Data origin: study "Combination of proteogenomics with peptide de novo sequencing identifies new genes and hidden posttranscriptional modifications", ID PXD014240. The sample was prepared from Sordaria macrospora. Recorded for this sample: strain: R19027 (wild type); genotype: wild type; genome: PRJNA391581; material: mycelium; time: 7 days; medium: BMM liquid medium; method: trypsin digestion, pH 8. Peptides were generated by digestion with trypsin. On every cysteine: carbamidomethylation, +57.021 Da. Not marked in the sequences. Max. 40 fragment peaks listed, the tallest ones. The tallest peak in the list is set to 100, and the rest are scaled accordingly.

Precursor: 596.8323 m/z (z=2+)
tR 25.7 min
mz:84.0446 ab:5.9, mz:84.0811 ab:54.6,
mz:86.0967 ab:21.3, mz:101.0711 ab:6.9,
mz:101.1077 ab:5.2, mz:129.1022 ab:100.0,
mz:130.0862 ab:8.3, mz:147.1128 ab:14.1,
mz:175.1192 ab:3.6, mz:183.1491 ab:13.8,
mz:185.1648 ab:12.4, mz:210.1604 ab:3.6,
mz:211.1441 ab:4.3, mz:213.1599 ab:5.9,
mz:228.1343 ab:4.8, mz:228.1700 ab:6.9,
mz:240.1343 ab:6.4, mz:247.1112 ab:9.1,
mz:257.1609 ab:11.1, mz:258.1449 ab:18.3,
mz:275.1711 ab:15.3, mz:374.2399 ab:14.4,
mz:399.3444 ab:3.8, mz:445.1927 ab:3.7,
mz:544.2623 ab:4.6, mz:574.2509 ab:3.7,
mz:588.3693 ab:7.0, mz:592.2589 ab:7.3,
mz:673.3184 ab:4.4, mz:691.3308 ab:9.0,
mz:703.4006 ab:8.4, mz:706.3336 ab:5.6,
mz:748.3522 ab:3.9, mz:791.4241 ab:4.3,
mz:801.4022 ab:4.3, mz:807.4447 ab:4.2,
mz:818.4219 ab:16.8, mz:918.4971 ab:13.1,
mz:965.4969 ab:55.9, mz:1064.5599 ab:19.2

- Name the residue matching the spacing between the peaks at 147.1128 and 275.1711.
  The gap comes to 128.0583. The residue that fits is glutamine (Q), residue mass 128.0586.

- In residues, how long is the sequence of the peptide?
  Length: 10 residues.

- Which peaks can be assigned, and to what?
  - 147.1128: y1
- 275.1711: y2
- 374.2399: y3
- 588.3693: y5
- 703.4006: y6
- 818.4219: y7
- 965.4969: y8
- 1064.5599: y9
- 228.1700: b2
- 706.3336: b6
- 918.4971: b8
- 129.1022: y1-H2O
- 130.0862: y1-NH3
- 257.1609: y2-H2O
- 258.1449: y2-NH3
- 210.1604: b2-H2O
- 211.1441: b2-NH3
- 801.4022: b7-H2O
- 101.1077: a1
- 185.1648: LV-CO internal
- 213.1599: LV internal
- 228.1343: VQ internal
- 445.1927: DDTL internal
- 84.0446: imm. Q-NH3
- 84.0811: imm. K-NH3
- 86.0967: imm. L/I
- 101.0711: imm. Q

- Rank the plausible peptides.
  KVFDDTLVQK [99%]

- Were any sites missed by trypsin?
  1, on the C-terminal side of K1.

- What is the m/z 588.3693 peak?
  What appears at m/z 588.3693 is y5, namely the last 5 residues (TLVQK), charge 1+.